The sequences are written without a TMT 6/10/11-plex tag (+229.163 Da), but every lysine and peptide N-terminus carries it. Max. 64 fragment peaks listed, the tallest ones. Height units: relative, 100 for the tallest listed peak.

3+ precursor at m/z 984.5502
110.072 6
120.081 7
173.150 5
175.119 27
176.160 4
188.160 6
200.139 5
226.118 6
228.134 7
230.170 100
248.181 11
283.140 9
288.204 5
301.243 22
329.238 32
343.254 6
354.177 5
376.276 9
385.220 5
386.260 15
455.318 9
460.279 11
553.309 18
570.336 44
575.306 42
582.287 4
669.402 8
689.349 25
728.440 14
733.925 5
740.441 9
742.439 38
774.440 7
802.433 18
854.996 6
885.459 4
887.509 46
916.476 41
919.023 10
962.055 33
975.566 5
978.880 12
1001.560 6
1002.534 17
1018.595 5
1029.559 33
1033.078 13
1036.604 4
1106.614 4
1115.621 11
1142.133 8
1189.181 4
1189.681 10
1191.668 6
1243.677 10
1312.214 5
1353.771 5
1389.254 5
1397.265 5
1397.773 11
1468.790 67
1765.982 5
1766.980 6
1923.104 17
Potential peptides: {"VMDNLNLPKPQQIDFAVPANLR": "99%"}
Modified residues: only the fixed ones | Elemental formula: C127[13C]8H221N33[15N]2O36S | Calculated mass: 2950.6468 Da | Bond coverage: 17 of 21 | Residues the ladder does not order: P8-K9, P10-Q11, P18-N20
Assigned peaks: Imm-F (120.081), y1 (175.119), int NL-CO (200.139), int PQ (226.118), int NL (228.134), intact tag (230.170), int PAN (283.140), y2 (288.204), a1 (301.243), b1 (329.238), int PQQ (354.177), y3-NH3 (385.220), int PK (455.318), b2 (460.279), y5-NH3 (553.309), y5 (570.336), b3 (575.306), int PQQID (582.287), y6 (669.402), b4 (689.349), b9-NH3²⁺ (733.925), y7 (740.441), b9²⁺ (742.439), a5 (774.440), b5 (802.433), b11²⁺ (854.996), y8 (887.509), b6 (916.476), b12²⁺ (919.023), y15²⁺ (962.055), b13²⁺ (975.566), p-NH3³⁺ (978.880), a7 (1001.560), y9 (1002.534), y16²⁺ (1018.595), b7 (1029.559), b14²⁺ (1033.078), b15²⁺ (1106.614), y10 (1115.621), b16²⁺ (1142.133), y19²⁺ (1189.181), y19²⁺ iso1 (1189.681), b17²⁺ (1191.668), y11 (1243.677), y21²⁺ (1312.214), y13 (1468.790), y15 (1923.104)

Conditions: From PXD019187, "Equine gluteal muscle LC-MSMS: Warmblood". The sample originates from Equus caballus. Sample conditions: strain: Warmblood; material: gluteus medius muscle; mixed groups: myofibrillar myopathy and control horses in one TMT10 set; extract: RIPA buffer protein extract, tryptic peptides. The proteins were cleaved with trypsin. Measurements were performed with Q Exactive HF as the instrument.